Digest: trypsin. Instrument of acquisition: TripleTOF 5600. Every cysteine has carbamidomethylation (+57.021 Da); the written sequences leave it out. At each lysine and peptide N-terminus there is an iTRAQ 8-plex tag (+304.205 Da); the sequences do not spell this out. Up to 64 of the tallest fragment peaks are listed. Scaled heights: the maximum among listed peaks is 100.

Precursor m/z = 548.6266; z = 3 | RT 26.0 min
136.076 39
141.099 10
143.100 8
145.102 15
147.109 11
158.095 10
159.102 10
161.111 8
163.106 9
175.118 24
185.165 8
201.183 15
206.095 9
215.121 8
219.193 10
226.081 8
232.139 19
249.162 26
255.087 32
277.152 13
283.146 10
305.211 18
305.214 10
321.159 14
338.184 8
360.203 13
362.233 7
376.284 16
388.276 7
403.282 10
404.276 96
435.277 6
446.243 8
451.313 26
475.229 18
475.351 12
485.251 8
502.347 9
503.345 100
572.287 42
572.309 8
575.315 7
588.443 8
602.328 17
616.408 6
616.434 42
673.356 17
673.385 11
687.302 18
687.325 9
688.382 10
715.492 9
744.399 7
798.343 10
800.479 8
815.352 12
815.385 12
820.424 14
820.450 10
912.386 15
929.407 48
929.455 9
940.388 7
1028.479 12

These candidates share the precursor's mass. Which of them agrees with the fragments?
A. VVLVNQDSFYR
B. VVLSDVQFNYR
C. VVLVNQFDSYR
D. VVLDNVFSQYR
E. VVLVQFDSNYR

A

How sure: 0.99
Peak assignments: b2 (503.345); b1 (404.276); y7 (929.407); b3 (616.434); y4 (572.287); immonium Y (136.076); y1 (175.118); whole tag (305.211); y5 (687.302); a1 (376.284); y7-17 (912.386); y2-17 (321.159); a2 (475.351); y8 (1028.479); y6 (815.352); y6-17 (798.343); y1-17 (158.095); b4 (715.492); y3 (485.251); a3 (588.443); y2 (338.184)